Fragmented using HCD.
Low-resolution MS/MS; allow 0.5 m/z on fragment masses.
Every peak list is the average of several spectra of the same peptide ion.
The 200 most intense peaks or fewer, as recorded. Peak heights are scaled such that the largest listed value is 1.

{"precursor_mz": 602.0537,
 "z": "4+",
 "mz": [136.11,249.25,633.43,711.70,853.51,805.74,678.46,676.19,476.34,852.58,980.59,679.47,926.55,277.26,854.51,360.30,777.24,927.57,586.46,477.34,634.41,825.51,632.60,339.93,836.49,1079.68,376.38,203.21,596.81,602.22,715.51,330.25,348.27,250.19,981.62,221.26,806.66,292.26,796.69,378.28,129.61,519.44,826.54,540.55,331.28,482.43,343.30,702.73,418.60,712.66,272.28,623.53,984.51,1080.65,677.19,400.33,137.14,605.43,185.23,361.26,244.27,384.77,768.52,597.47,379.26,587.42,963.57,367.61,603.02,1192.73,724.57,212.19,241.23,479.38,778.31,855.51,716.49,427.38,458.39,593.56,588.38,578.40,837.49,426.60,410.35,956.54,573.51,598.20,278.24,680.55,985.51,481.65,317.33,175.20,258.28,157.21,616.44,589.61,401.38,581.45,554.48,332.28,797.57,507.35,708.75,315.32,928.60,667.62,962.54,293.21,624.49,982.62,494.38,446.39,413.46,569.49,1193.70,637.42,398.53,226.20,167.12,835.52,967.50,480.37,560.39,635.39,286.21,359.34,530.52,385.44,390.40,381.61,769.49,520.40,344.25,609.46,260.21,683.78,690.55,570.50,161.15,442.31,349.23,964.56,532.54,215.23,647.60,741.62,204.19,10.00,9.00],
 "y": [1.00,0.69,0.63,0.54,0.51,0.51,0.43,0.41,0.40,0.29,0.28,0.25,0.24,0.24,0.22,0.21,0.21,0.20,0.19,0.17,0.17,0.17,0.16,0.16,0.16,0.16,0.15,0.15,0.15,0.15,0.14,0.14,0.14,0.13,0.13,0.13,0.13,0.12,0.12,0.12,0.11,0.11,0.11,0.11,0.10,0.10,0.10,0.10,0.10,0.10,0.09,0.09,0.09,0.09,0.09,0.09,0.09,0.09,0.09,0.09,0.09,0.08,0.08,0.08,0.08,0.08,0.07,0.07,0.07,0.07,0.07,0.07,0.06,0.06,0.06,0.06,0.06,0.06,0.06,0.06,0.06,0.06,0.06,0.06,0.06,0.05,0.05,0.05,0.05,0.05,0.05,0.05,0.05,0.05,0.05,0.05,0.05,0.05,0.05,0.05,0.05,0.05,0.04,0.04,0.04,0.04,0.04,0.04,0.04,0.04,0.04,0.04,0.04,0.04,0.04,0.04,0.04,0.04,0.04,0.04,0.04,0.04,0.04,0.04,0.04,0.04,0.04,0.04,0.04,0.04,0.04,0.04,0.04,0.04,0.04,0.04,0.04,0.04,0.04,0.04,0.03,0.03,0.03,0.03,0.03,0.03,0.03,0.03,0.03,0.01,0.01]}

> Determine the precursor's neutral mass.
2404.186 Da, which is the difference m/z − 1.00728 multiplied by 4.

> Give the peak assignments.
244.27,y2 +PK
400.33,y3 +R
586.46,y4 +W
715.51,y5 +E
852.58,y6 +H
980.59,y7 +Q
1079.68,y8 +V
540.55,y8^2
1192.73,y9 +L
632.60,y10^2 +A
676.19,y11^2 +S
711.70,y12^2 +A
777.24,y13^2 +M
805.74,y14^2 +G
258.28,b2 +TR
129.61,b2^2
203.21,b3^2 +F
519.44,b4 +N
633.43,b5 +N
853.51,b7 +YG
984.51,b8 +M
963.57,y7-NH3
241.23,b2-NH3
836.49,b7-NH3
967.50,b8-NH3
605.43,a5
825.51,a7
136.11,Imm-Y
520.40,b4 M+1
587.42,y4 M+1
634.41,b5 M+1
716.49,y5 M+1
837.49,b7-NH3 M+1
854.51,b7 M+1
964.56,y7-NH3 M+1
981.62,y7 M+1
985.51,b8 M+1
1080.65,y8 M+1
1193.70,y9 M+1

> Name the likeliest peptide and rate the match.
TRFNNYGMASALVQHEWRPK
Certainty: 0.99
Not ruled out: none in contention

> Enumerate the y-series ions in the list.
y2, y3, y4, y5, y6, y7, y8, y9, y10, y11, y12, y13 and y14.

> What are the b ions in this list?
b2, b3, b4, b5, b7 and b8.

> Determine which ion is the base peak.
The identity of the m/z 136.11 peak is Imm-Y: the immonium ion of tyrosine.

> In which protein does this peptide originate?
Outer plastidial membrane protein porin (POR1, P42057), residues 230 to 249.